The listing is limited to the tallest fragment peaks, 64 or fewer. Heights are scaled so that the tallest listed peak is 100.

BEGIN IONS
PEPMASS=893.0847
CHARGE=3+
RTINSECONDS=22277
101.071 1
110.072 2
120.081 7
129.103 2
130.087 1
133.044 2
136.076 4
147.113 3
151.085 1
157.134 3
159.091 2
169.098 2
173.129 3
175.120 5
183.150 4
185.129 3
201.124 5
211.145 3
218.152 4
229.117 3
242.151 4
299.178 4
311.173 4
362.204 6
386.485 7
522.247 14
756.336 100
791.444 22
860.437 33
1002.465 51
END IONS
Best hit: ALSMAEDLLQSVC(cam)EQFVSFC(cam)QSK
Probability correct: 0.60
Measured neutral mass: 2676.232 Da
Annotated peaks: y(1) +K 147.11, y(3) +QS 362.20, y(6) +SFC(cam) 756.34, y(8) +FV 1002.47, b(2) +AL 185.13, y(1)-H2O 129.10, y(1)-NH3 130.09, a(2) 157.13, int(LS-CO) 173.13, int(LS) 201.12, int(DL) 229.12, int(LQ) 242.15, Imm-Q 101.07, Imm-F 120.08, Imm-C(cam) 133.04

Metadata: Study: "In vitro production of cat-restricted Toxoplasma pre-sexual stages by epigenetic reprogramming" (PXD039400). Species listed for the study: Homo sapiens and Toxoplasma gondii RH. Experimental condition: strain: RH AP2XII-1 mAID / AP2XI-2 mAID; material: infected human foreskin fibroblast cells; genotype: AP2XII-1 and AP2XI-2 conditional double knockdown (auxin-inducible degron); treatment: indole-3-acetic acid (AP2 depletion); time: 48 h; medium: DMEM with 10% fetal bovine serum. Proteolysis: trypsin. Which instrument? Q Exactive HF.